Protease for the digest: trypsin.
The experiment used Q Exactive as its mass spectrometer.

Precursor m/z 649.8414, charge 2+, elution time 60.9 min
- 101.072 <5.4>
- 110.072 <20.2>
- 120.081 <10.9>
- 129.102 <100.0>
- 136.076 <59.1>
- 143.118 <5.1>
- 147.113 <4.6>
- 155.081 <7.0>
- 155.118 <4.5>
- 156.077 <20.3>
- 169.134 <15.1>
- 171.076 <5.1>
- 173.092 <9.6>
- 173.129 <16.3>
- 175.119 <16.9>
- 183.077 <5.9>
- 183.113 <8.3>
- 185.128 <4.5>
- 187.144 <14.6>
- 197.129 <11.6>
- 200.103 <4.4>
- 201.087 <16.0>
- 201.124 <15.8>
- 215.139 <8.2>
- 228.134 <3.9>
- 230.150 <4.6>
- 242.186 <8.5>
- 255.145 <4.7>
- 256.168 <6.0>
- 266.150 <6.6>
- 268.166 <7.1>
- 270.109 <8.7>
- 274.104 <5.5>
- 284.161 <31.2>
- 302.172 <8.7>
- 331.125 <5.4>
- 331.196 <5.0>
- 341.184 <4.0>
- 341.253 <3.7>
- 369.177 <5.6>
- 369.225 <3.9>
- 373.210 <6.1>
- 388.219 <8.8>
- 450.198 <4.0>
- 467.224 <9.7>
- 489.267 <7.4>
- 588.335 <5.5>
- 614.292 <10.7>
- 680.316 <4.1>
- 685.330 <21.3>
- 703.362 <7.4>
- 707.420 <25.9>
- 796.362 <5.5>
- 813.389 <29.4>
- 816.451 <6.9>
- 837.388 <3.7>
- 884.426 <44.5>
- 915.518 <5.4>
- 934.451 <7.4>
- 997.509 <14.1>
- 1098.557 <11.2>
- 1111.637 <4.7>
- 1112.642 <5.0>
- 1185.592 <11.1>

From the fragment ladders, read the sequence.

The precursor ion at m/z 649.8414 carries charge 2+, so its neutral mass is 1297.668 Da.

Reading the y ions from the C-terminus, with water plus a proton (19.018) as the start:
y1 175.119: +156.101 = R
y3 467.224: +292.105 = a gap, perhaps E + Y
y4 614.292: +147.068 = F
y5 685.330: +71.038 = A
y6 813.389: +128.059 = Q
y7 884.426: +71.037 = A
y8 997.509: +113.083 = L/I
y9 1098.557: +101.048 = T
y10 1185.592: +87.035 = S
From: last y ion; to: whole peptide (MH+); difference: 113.08 = L/I

Take a proton (1.007) as the start and read the b series from the N-terminus:
b2 201.124: +200.117 = a gap, perhaps L/I + S, or T + V
b3 302.172: +101.048 = T

Result: LSTLAQAF[292.105]R, incomplete where a mass is shown. Mass does not tell L from I, so L stands for either.

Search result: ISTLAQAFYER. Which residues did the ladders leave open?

YE accounts for the 292.105 gap (calc. 292.106).
Calculated mass 1297.667 Da; observed 1297.668 Da.

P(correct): 0.99
Peak annotations:
- 101.072: immonium Q
- 120.081: immonium F
- 136.076: immonium Y
- 173.129: a_2
- 175.119: y_1
- 183.113: b_2-H2O
- 185.128: internal LA
- 187.144: internal TL-CO
- 197.129: internal TL-H2O
- 200.103: internal AQ
- 201.124: b_2
- 215.139: internal TL
- 284.161: b_3-H2O
- 302.172: b_3
- 373.210: internal STLA
- 450.198: y_3-NH3
- 467.224: y_3
- 614.292: y_4
- 685.330: y_5
- 796.362: y_6-NH3
- 813.389: y_6
- 884.426: y_7
- 997.509: y_8
- 1098.557: y_9
- 1185.592: y_10
Probably mixed in: LKVTGDLTMHGVTKPVVLDVTGPSK/4 at m/z 648.87, with y_1 147.113, b_2 242.186, y_3 331.196, b_3 341.253, y_4 388.219, y_5 489.267, y_6 588.335, y_7 703.362, y_8 816.451, y_9 915.518, y_11 1111.637